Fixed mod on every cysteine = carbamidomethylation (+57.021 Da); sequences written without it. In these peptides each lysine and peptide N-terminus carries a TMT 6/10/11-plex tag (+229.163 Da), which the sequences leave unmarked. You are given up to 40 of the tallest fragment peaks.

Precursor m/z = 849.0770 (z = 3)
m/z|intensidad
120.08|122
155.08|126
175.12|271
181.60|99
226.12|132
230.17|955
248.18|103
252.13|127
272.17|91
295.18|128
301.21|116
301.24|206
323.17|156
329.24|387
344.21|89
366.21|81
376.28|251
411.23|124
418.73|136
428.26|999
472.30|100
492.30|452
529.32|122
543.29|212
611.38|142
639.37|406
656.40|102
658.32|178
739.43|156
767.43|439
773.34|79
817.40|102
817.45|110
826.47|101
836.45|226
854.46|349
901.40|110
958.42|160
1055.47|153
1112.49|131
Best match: VYFQSPPGAAGEGPGGADDDGPVR (near certain, 99%)
PTMs: only the fixed ones; Precursor mass error: +0.3 ppm; Cleavages seen: 14 of 23; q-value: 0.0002; Stretches of unproven order: P6-E12, G16-A17, G21-V23
Labelled peaks:
428.26	y4
230.17	tag ion
492.30	b2
767.43	b4
639.37	b3
329.24	b1
854.46	b5
175.12	y1
836.45	b5-H2O
543.29	y5
301.24	a1
658.32	y6
958.42	y10
739.43	a4
323.17	int. PPGA
1055.47	y11
611.38	a3
226.12	int. PGA
1112.49	y12
252.13	int. PPG
155.08	int. PG
411.23	y4-NH3
120.08	imm. F
901.40	y9
826.47	a5
773.34	y7

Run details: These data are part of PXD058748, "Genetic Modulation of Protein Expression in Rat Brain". Sample: Rattus norvegicus. Experimental condition: material: whole brain. The protein sample was treated with trypsin for digestion. How were the spectra acquired? On Orbitrap Fusion, using HCD.